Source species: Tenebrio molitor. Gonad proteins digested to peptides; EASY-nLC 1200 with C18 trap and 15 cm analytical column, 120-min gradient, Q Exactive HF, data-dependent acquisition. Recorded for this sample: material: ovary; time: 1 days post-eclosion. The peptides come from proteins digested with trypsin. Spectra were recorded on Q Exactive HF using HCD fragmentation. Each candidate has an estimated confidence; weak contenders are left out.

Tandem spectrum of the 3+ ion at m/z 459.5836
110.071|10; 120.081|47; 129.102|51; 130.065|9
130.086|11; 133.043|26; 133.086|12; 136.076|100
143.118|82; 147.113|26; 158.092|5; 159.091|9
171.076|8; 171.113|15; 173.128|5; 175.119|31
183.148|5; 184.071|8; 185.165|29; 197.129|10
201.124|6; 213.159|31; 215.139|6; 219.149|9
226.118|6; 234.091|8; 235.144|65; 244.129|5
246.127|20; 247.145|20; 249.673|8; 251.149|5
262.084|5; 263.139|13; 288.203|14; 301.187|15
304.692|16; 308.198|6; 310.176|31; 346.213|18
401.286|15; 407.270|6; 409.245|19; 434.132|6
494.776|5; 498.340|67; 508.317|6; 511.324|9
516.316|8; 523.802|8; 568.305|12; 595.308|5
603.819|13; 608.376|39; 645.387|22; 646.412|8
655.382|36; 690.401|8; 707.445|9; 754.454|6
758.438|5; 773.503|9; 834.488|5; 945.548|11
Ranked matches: {"GLC[+57.0215]TGDKFPILR": "99%"}
PTMs: carbamidomethylation on C3
Molecular formula: C61H101N17O17S
Explained intensity: 32%
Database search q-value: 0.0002
Organism: Tenebrio molitor
Neutral mass: 1375.729 Da
Order taken from the database: G1-L2, G5-D6, K7-F8
Fragment annotation:
120.081: imm(F)
133.043: imm(C(cam))
143.118: a2
158.092: y1-NH3
171.113: b2
175.119: y1
249.673: y4^2+
288.203: y2
401.286: y3
434.132: int C[+57.0215]TGD
498.340: y4
523.802: y9^2+
595.308: y10-NH3^2+
603.819: y10^2+
773.503: y6
945.548: y8